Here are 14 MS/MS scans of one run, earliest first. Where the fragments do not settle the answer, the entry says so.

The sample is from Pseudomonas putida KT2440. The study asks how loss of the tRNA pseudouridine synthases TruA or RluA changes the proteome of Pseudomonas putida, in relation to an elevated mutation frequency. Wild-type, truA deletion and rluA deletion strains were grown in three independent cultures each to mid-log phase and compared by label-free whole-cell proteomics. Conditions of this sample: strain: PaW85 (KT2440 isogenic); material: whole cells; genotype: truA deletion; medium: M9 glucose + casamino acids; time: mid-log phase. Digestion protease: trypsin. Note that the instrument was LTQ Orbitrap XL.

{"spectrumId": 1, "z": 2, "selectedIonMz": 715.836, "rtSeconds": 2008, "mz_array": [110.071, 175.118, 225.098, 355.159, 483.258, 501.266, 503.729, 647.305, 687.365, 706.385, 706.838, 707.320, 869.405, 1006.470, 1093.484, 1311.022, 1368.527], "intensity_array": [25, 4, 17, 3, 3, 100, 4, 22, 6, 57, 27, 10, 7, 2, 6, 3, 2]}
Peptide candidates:
1. HSLSHHENWQR (near certain)
Mods: none; Matched intensity: 41%; Backbone bonds with an ion: 6 of 10
Fragment matches: 110.071 -> immonium H, 175.118 -> y(1), 225.098 -> b(2), 503.729 -> y(7)(2+), 647.305 -> y(10)(2+), 706.838 -> precursor-18(2+), 707.320 -> precursor-17(2+), 869.405 -> y(6), 1006.470 -> y(7), 1093.484 -> y(8)

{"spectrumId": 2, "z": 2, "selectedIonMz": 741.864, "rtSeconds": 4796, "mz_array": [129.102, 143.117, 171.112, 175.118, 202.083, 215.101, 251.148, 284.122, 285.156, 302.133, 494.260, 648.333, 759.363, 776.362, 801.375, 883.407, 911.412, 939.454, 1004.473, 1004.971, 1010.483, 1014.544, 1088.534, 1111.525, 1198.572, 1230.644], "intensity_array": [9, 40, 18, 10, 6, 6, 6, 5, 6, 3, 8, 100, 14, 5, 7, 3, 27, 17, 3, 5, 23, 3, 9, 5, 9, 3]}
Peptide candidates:
1. GINSTAYQPGPYSK (near certain)
Mods: none; Matched intensity: 73%; Backbone bonds with an ion: 7 of 13
Fragment matches: 129.102 -> y(1)-18, 143.117 -> a(2), 171.112 -> b(2), 202.083 -> internal NS, 285.156 -> b(3), 494.260 -> y(4), 648.333 -> y(6), 759.363 -> y(7)-17, 939.454 -> y(8), 1010.483 -> y(9), 1111.525 -> y(10), 1198.572 -> y(11)

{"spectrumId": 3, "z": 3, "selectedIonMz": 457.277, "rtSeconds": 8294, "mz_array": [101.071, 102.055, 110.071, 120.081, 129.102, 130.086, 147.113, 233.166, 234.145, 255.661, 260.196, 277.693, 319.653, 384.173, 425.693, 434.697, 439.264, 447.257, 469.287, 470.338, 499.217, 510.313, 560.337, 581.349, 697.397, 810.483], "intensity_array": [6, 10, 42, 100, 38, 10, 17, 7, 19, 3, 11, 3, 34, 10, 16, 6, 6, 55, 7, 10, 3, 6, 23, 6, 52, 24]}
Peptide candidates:
1. LRQALDLLGGVSK (toss-up)
2. LRQAIDLLGGVSK (toss-up)
The sequence fits with Ile and with Leu.
Fragment matches for the leading candidate: 101.071 -> immonium Q, 129.102 -> y(1)-18, 130.086 -> y(1)-17, 147.113 -> y(1), 234.145 -> y(2), 447.257 -> y(5), 469.287 -> b(4), 560.337 -> y(6), 697.397 -> b(6), 810.483 -> b(7)

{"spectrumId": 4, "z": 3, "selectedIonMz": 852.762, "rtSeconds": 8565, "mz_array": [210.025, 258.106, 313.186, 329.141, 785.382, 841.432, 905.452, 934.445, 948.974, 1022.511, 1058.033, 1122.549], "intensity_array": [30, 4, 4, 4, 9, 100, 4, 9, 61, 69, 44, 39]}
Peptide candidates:
1. AIQEAFSQPGELDIDRVNAQQAR (very likely)
Mods: none; Matched intensity: 86%; Backbone bonds with an ion: 6 of 22
Fragment matches: 258.106 -> internal QE, 313.186 -> b(3), 841.432 -> y(15)(2+), 905.452 -> y(16)(2+), 948.974 -> y(17)(2+), 1022.511 -> y(18)(2+), 1058.033 -> y(19)(2+), 1122.549 -> y(20)(2+)

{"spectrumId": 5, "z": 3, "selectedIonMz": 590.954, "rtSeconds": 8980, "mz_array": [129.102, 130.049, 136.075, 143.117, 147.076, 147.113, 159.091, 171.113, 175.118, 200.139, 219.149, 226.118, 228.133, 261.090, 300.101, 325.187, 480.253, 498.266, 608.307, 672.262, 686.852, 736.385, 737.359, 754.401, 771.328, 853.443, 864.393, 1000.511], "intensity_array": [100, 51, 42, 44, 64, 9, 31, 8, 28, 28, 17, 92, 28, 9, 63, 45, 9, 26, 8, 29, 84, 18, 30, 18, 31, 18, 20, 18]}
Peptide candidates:
1. EGMEPQVFVQQHTLQ (very likely)
Mods: none; Matched intensity: 41%; Backbone bonds with an ion: 5 of 14
Fragment matches: 130.049 -> y(1)-17, 147.076 -> y(1), 300.101 -> b(3)-18, 325.187 -> internal PQV, 480.253 -> y(4)-18, 498.266 -> y(4), 608.307 -> y(5)-18, 672.262 -> b(6), 737.359 -> y(6)-17, 771.328 -> b(7), 853.443 -> y(7), 1000.511 -> y(8)

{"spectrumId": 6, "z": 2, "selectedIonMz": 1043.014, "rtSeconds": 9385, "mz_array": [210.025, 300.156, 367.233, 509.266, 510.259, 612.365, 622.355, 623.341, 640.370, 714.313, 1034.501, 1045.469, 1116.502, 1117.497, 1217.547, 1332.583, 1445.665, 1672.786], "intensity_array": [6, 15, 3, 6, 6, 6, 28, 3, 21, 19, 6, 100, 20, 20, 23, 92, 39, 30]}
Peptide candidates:
1. ELGINLIDTAPAYGHSEER (very likely)
Mods: none; Matched intensity: 97%; Backbone bonds with an ion: 8 of 18
Fragment matches: 300.156 -> b(3), 509.266 -> b(5)-18, 510.259 -> b(5)-17, 622.355 -> b(6)-18, 623.341 -> b(6)-17, 640.370 -> b(6), 714.313 -> y(6), 1034.501 -> precursor-17(2+), 1045.469 -> y(9), 1116.502 -> y(10), 1117.497 -> y(10) iso1, 1217.547 -> y(11), 1332.583 -> y(12), 1445.665 -> y(13), 1672.786 -> y(15)

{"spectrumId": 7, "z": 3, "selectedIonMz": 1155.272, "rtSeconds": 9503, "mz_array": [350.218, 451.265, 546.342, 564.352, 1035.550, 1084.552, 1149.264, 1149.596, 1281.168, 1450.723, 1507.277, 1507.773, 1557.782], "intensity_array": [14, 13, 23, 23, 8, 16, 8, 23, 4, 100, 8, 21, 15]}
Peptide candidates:
1. VLHTLPQDYVIDNQEGVREPLGMSGVRLEAK (toss-up)
Fragment matches: 350.218 -> b(3), 451.265 -> b(4), 546.342 -> b(5)-18, 564.352 -> b(5), 1035.550 -> y(19)(2+), 1084.552 -> y(20)-17(2+), 1149.264 -> precursor-18(3+), 1149.596 -> y(21)(2+), 1450.723 -> y(26)(2+), 1507.277 -> y(27)(2+), 1507.773 -> y(27)(2+) iso1, 1557.782 -> y(28)(2+)

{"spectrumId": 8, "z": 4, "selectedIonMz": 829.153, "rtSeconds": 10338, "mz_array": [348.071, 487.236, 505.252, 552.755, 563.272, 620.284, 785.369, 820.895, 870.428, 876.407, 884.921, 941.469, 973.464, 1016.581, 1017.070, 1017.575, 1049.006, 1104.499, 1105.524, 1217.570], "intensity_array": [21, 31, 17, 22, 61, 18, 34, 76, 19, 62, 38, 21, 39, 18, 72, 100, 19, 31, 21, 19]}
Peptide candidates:
1. MRQFPQGQMLNTLQANGELNATHIDQMAR (very likely)
Mods: none; Matched intensity: 69%; Backbone bonds with an ion: 11 of 28
Fragment matches: 487.236 -> b(8)(2+), 505.252 -> y(4), 552.755 -> b(9)(2+), 563.272 -> b(4), 620.284 -> y(5), 785.369 -> y(14)(2+), 820.895 -> y(15)(2+), 870.428 -> y(7), 876.407 -> y(16)-17(2+), 884.921 -> y(16)(2+), 941.469 -> y(17)(2+), 973.464 -> b(8), 1049.006 -> y(19)(2+), 1104.499 -> b(9), 1217.570 -> b(10)

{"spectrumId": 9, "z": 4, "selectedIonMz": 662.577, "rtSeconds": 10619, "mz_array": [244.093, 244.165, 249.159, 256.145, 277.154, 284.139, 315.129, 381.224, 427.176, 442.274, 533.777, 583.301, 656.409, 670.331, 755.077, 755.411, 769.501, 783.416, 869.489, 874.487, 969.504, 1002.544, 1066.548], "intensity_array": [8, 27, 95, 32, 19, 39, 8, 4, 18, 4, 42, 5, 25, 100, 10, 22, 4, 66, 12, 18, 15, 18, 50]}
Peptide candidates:
1. LYNEALKVYDDEQPWISMAHPK (very likely)
Mods: none; Matched intensity: 82%; Backbone bonds with an ion: 8 of 21
Fragment matches: 244.093 -> internal NE, 244.165 -> y(2), 249.159 -> a(2), 256.145 -> internal PW-28, 277.154 -> b(2), 284.139 -> internal PW, 315.129 -> internal NEA, 381.224 -> y(3), 427.176 -> internal SMAH, 533.777 -> y(9)(2+), 583.301 -> y(5), 670.331 -> y(6), 783.416 -> y(7), 969.504 -> y(8), 1066.548 -> y(9)

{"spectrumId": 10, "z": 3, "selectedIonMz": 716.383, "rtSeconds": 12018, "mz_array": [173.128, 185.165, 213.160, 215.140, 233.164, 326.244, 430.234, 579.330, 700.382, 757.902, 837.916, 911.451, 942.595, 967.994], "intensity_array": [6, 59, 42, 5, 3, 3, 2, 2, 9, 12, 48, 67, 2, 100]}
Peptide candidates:
1. VILFC[+57.0215]DIERPLSSPLMTR (very likely)
Mods: carbamidomethylation on C5; Matched intensity: 95%; Backbone bonds with an ion: 6 of 17
Fragment matches: 185.165 -> a(2), 213.160 -> b(2), 326.244 -> b(3), 579.330 -> y(10)(2+), 700.382 -> y(12)(2+), 757.902 -> y(13)(2+), 837.916 -> y(14)(2+), 911.451 -> y(15)(2+), 967.994 -> y(16)(2+)

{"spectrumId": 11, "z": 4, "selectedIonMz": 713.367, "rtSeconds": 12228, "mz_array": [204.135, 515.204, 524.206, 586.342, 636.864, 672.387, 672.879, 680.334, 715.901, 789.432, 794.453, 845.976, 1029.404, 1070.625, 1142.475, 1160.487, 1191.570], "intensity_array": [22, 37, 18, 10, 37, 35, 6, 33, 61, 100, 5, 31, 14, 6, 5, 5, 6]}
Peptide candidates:
1. EC[+57.0215]ENREQTLLFSATTGGAALRDIIGK (very likely)
Mods: carbamidomethylation on C2; Matched intensity: 89%; Backbone bonds with an ion: 9 of 25
Fragment matches: 204.135 -> y(2), 515.204 -> b(8)-18(2+), 524.206 -> b(8)(2+), 586.342 -> y(12)(2+), 636.864 -> y(13)(2+), 672.387 -> y(14)(2+), 715.901 -> y(15)(2+), 789.432 -> y(16)(2+), 845.976 -> y(17)(2+), 1029.404 -> b(8)-18, 1070.625 -> y(11), 1142.475 -> b(9)-18, 1160.487 -> b(9)

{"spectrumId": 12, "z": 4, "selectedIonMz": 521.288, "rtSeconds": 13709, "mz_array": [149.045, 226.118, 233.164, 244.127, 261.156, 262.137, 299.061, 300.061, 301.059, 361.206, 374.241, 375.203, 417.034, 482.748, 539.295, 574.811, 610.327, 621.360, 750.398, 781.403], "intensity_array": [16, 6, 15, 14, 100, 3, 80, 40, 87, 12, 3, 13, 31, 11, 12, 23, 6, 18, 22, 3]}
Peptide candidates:
1. KLLHPMDEIAAIEFLVDK (very likely)
Mods: none; Matched intensity: 23%; Backbone bonds with an ion: 8 of 17
Fragment matches: 244.127 -> y(2)-18, 262.137 -> y(2), 361.206 -> y(3), 482.748 -> b(8)(2+), 539.295 -> b(9)(2+), 574.811 -> b(10)(2+), 610.327 -> b(11)(2+), 621.360 -> y(5), 750.398 -> y(6)

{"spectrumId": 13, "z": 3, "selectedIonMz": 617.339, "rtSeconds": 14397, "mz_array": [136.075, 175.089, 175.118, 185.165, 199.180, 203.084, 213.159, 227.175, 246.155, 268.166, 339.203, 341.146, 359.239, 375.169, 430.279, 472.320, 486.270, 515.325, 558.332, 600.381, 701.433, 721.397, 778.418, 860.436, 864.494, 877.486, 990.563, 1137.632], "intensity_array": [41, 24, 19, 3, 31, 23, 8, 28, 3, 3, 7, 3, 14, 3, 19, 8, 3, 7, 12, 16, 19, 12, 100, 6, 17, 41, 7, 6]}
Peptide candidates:
1. AMATPGLAFLVGYQAALR (near certain)
Mods: none; Matched intensity: 73%; Backbone bonds with an ion: 11 of 17
Fragment matches: 136.075 -> immonium Y, 175.089 -> a(2), 175.118 -> y(1), 185.165 -> internal LV-28, 203.084 -> b(2), 213.159 -> internal LV, 268.166 -> internal PGL, 339.203 -> internal PGLA, 359.239 -> y(3), 375.169 -> b(4), 430.279 -> y(4), 486.270 -> internal PGLAF, 558.332 -> y(5), 721.397 -> y(6), 778.418 -> y(7), 860.436 -> b(9), 877.486 -> y(8), 990.563 -> y(9), 1137.632 -> y(10)

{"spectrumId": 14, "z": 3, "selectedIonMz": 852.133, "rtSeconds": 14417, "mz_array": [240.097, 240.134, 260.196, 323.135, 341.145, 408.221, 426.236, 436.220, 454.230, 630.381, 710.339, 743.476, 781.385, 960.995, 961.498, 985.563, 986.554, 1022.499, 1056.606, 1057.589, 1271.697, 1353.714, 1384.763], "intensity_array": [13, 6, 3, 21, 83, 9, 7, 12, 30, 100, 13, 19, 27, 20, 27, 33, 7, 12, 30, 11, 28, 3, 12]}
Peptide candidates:
1. QQTLQQASTAILSQANQLPSSVLK (very likely)
Mods: none; Matched intensity: 76%; Backbone bonds with an ion: 7 of 23
Fragment matches: 240.097 -> b(2)-17, 260.196 -> y(2), 341.145 -> b(3)-17, 426.236 -> internal QLPS, 454.230 -> b(4)-17, 630.381 -> y(6), 710.339 -> b(6)-17, 743.476 -> y(7), 781.385 -> b(7)-17, 985.563 -> y(9), 1056.606 -> y(10), 1271.697 -> y(12), 1353.714 -> b(13)-17, 1384.763 -> y(13)